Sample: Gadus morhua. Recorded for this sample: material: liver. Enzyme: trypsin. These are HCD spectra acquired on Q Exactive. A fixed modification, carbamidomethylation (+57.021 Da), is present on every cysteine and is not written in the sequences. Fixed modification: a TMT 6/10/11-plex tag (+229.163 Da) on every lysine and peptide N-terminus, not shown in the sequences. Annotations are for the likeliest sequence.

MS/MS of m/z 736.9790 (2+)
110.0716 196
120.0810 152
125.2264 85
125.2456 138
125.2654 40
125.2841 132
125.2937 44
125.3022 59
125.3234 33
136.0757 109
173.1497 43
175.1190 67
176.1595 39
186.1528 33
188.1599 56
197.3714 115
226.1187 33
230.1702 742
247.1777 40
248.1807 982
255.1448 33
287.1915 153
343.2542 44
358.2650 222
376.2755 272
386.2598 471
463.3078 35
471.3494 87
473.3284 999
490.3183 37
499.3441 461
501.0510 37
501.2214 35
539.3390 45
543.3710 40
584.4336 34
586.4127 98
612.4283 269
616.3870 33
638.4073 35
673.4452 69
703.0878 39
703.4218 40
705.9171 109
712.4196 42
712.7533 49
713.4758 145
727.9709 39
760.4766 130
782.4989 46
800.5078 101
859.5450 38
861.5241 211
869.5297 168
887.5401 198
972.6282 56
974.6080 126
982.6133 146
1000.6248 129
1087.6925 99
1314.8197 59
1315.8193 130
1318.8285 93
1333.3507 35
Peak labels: y1 = 376.2755, y2 = 473.3284, y3 = 586.4127, y4 = 673.4452, y5 = 760.4766, y6 = 861.5241, y7 = 974.6080, y8 = 1087.6925, b1 = 287.1915, b2 = 386.2598, b3 = 499.3441, b4 = 612.4283, b5 = 713.4758, b6 = 800.5078, b7 = 887.5401, b8 = 1000.6248, b6-H2O = 782.4989, b7-H2O = 869.5297, b8-H2O = 982.6133, a2 = 358.2650, a3 = 471.3494, a4 = 584.4336, a7 = 859.5450, a8 = 972.6282, parent-H2O 2+ = 727.9709, cleaved tag = 230.1702
Possible sequences: {"GVIITSSLPK": "99%"}
Modifications: only the fixed ones; Formula: C62[13C]8H123N13[15N]2O18; Error: +3.7 ppm; Matched intensity: 62%; Bond coverage: 9 of 9; Protein: Enoyl-CoA delta isomerase 1, mitochondrial (eci1, A0A8C4ZMJ0); Position in protein: 91-100; Organism: Gadus morhua; Precursor neutral mass: 1471.943 Da; Stretches of unproven order: none